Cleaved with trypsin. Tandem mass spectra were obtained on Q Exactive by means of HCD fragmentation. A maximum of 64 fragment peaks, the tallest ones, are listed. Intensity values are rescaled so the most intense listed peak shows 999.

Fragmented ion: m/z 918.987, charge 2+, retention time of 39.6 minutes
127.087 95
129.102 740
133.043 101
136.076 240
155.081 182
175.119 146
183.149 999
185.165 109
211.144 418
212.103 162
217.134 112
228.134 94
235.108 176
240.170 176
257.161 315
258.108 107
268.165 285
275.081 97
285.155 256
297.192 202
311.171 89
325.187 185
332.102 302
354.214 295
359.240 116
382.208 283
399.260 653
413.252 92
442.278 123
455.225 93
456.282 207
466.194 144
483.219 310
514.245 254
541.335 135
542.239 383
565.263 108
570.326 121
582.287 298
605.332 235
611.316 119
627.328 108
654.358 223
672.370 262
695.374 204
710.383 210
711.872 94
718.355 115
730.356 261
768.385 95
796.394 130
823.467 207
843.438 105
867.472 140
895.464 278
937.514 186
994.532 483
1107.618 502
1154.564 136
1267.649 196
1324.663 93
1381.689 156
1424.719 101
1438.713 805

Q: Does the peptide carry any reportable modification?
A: Yes, it carries carbamidomethylation on C13.

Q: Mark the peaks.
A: 399.260 -> y4, 456.282 -> y5, 570.326 -> y7, 730.356 -> y8, 843.438 -> y9, 1424.719 -> y15, 285.155 -> b4, 413.252 -> b5, 796.394 -> b9, 895.464 -> b10, 994.532 -> b11, 1107.618 -> b12, 1267.649 -> b13, 1324.663 -> b14, 1381.689 -> b15, 1438.713 -> b16, 768.385 -> b17++, 257.161 -> a4, 867.472 -> a10, 212.103 -> int(GGP), 228.134 -> int(GGI), 268.165 -> int(GPI), 275.081 -> int(C[Carbamidomethyl]GG), 325.187 -> int(GGPI), 332.102 -> int(C[Carbamidomethyl]GGG), 483.219 -> int(PGDNV), 582.287 -> int(PGDNVV), 133.043 -> C(cam) immonium

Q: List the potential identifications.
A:
#1 GGGIKPGDNVVIC[Carbamidomethyl]GGGPIGI (firm, 99%)

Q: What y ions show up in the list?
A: y4, y5, y7, y8, y9 and y15.

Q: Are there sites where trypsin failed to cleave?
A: Zero missed sites.

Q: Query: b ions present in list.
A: b4, b5, b9, b10, b11, b12, b13, b14, b15, b16 and b17.

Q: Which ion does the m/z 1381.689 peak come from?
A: Ion b15 is the peak at m/z 1381.689: the first 15 residues (GGGIKPGDNVVICGG), charge 1+.